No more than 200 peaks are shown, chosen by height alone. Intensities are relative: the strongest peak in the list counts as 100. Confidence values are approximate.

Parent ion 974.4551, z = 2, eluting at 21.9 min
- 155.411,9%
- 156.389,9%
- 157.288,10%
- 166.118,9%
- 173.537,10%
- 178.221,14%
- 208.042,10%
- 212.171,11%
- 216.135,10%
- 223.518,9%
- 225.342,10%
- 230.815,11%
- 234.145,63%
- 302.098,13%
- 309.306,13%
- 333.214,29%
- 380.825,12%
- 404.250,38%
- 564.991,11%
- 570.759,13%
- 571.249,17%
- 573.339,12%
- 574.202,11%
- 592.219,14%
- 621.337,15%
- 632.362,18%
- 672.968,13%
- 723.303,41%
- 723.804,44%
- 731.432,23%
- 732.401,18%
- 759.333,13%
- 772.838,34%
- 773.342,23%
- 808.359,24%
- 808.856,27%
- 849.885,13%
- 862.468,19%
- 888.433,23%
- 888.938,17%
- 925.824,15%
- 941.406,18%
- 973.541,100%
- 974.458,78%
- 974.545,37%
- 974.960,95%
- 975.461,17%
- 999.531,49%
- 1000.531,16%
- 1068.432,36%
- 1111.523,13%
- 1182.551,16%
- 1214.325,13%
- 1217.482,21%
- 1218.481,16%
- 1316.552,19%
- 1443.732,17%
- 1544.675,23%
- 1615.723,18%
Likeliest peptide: GDSSSASDNKHMVEVAVSK
Probability correct: 0.99
Runners-up: none
Modifications: none
Chemical formula: C78H130N24O32S
Error: -2.4 ppm
Bonds covered: 12 of 18
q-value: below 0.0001
Protein: Short-chain dehydrogenase/reductase SDR (Fjoh_0075, A5FNW1)
Protein's organism: Flavobacterium johnsoniae
Measured neutral mass: 1946.896 Da
Annotated peaks: [(234.145, "y2"), (333.214, "y3"), (404.250, "y4"), (632.362, "y6"), (731.432, "y7"), (862.468, "y8"), (999.531, "y9"), (621.337, "y11^2"), (1443.732, "y13"), (888.433, "y17^2"), (592.219, "b7"), (1217.482, "b12"), (1316.552, "b13"), (723.303, "b14^2"), (1544.675, "b15"), (772.838, "b15^2"), (808.359, "b16^2"), (216.135, "y2-H2O"), (1068.432, "b11-H2O"), (974.458, "p^2"), (723.804, "b14^2 13C"), (773.342, "b15^2 13C"), (808.856, "b16^2 13C"), (888.938, "y17^2 13C"), (974.960, "p^2 13C"), (975.461, "p^2 13C2"), (1000.531, "y9 13C"), (1218.481, "b12 13C")]

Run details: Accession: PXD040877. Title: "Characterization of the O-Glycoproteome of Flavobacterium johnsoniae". The specimen is from Flavobacterium johnsoniae UW101. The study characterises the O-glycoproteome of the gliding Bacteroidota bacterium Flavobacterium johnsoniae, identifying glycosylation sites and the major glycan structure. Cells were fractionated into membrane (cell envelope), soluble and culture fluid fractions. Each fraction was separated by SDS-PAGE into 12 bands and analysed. The sample: strain: UW101; extract: SDS-PAGE gel bands, trypsin digest. The protease used was trypsin. Tandem mass spectra were obtained on Orbitrap Fusion Lumos.